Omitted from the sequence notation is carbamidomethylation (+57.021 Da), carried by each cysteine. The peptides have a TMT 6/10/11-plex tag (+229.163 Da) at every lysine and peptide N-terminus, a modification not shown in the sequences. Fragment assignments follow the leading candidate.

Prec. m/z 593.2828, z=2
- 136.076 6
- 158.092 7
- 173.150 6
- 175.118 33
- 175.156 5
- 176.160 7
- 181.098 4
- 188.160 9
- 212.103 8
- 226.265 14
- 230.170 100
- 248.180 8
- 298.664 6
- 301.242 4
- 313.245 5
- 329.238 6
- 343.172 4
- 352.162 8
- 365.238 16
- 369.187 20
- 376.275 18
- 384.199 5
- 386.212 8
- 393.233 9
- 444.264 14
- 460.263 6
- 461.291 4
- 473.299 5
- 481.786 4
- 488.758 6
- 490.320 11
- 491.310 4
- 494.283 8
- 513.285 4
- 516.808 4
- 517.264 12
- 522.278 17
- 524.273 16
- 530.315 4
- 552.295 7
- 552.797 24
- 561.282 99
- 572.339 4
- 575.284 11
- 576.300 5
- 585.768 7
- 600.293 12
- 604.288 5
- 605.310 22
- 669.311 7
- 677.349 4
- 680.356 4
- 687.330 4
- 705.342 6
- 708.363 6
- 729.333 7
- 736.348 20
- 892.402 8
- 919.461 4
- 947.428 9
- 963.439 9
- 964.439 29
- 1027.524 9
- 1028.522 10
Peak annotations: [(136.08, "imm(Y)"), (158.09, "y(1)-NH3"), (175.12, "y(1)"), (230.17, "intact tag"), (365.24, "a(1)"), (369.19, "y(3)-NH3"), (386.21, "y(3)"), (393.23, "b(1)"), (494.28, "a(2)"), (517.26, "y(4)"), (522.28, "b(2)"), (561.28, "prec-CH4SO++"), (600.29, "y(5)-CH4SO"), (605.31, "b(3)-CH4SO"), (669.31, "b(3)"), (729.33, "y(6)-CH4SO")]
Leading candidate: YEM(ox)MPNR
Estimated confidence: 95%
Alternative assignments: none in contention
Formula: C47[13C]4H81N12[15N]O15S2 | Intensity explained: 50% | Cleavages seen: 5 of 6 | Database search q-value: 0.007 | Protein's organism: Homo sapiens | Measured neutral mass: 1184.551 Da

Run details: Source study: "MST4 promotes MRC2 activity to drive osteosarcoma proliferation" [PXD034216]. The material is from Homo sapiens. Protease for the digest: trypsin. MS/MS on Orbitrap Fusion, fragmentation by HCD.